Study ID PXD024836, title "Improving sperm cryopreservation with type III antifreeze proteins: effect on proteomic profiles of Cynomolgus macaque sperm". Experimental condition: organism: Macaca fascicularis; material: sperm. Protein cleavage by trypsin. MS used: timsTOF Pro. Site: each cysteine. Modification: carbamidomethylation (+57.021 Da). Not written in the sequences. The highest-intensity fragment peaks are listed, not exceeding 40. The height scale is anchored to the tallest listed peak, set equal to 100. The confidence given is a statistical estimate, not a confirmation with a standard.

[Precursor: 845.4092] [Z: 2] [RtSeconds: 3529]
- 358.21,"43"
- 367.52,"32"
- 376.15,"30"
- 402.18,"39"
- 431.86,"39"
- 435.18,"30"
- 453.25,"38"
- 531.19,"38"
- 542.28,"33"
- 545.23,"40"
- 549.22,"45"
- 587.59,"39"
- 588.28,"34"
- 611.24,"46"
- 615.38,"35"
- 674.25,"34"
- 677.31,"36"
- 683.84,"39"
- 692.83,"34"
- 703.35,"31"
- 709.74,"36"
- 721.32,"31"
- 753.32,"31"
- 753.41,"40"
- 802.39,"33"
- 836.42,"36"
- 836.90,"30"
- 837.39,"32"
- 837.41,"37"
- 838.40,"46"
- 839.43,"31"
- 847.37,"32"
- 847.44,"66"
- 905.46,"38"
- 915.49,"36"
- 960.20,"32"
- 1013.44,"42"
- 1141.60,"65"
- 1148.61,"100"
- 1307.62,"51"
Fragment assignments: 615.38 y5+; 915.49 y7+ +HY; 1141.60 y9+ +PE; 692.83 y11++ +EN; 435.18 b4+; 549.22 b5+ +N; 683.84 y11-H2O++; 836.42 parent-H2O++; 836.90 parent-NH3++; 837.41 parent-NH3++ 13C
Matches:
#1 SFAENPEHYIDIVR - tentative, 60%
Measured neutral mass: 1688.804 Da